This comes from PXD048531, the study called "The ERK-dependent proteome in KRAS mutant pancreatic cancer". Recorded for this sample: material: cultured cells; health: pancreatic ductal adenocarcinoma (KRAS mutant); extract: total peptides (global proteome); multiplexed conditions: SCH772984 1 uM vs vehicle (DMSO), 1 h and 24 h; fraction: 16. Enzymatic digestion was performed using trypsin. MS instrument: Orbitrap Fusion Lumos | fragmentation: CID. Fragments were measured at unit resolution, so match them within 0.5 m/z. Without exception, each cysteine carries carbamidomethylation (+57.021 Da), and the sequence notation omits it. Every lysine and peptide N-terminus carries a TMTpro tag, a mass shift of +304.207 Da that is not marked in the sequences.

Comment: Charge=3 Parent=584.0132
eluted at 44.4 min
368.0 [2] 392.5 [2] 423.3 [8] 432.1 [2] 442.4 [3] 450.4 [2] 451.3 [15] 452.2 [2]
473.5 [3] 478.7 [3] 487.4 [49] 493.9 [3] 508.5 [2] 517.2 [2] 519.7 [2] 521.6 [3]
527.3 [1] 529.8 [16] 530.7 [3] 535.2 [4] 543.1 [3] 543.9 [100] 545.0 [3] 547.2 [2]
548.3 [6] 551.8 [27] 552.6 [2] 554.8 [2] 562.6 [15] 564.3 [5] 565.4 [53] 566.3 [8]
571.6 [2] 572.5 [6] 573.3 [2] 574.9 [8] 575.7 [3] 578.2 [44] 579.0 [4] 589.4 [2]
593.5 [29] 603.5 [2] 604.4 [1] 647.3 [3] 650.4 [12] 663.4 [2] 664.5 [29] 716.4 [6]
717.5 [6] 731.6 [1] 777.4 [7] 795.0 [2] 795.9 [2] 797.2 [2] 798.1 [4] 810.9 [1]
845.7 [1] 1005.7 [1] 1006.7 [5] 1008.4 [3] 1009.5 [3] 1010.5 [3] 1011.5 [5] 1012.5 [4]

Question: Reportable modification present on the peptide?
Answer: Nope.

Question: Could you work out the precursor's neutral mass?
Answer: 1749.018 Da, which is the difference m/z − 1.00728 multiplied by 3.

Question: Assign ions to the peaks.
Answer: b4++ (423.3), b1 (442.4), y1 (451.3), y1 13C (452.2), b5++ (487.4), b6++ (543.9), y2 (565.4), y2 13C (566.3), p-H2O+++ (578.2), b7++ (593.5), b8++ (650.4), y3 (664.5), b3 (717.5)

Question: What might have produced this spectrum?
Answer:
#1 HFQQQLVNK [0.99]

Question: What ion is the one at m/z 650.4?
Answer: Assignment for m/z 650.4: b8++, i.e. the first 8 residues (HFQQQLVN), charge 2+.

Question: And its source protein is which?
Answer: FAST kinase domain-containing protein 1, mitochondrial (FASTKD1, Q53R41), residues 207 to 215.